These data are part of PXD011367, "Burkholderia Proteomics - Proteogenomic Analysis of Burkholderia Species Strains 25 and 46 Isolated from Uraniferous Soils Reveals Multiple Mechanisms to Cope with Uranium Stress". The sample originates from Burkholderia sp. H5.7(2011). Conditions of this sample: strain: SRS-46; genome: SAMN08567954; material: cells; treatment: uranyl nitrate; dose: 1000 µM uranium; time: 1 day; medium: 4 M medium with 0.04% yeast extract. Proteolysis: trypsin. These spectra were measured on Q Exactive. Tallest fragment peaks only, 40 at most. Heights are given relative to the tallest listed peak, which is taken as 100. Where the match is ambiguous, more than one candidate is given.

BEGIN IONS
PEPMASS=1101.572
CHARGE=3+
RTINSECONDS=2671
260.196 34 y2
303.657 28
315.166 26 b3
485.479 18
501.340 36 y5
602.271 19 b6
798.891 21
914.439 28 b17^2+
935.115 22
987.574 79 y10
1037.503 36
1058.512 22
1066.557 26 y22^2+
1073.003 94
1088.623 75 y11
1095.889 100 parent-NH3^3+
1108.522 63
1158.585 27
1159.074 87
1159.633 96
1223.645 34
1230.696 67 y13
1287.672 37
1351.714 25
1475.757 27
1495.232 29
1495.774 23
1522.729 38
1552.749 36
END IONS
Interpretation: AKDSAEQQEAIRGLQSDSSAAATGTTNLGALLK, probable, 90%
PTMs: none; Elemental formula: C136H232N42O53; Calculated monoisotopic mass: 3301.6750 Da; Share of listed intensity explained: 39%; Bonds covered: 9 of 32; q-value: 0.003; Source protein: 30S ribosomal protein S1 (C5615_20705, A0A2S8IN63); Order not fixed by the main ion series: A1-D3, S4-E6, Q7-I11, R12-D17, S18-A20, G24-L28, G29-L31, L32-K33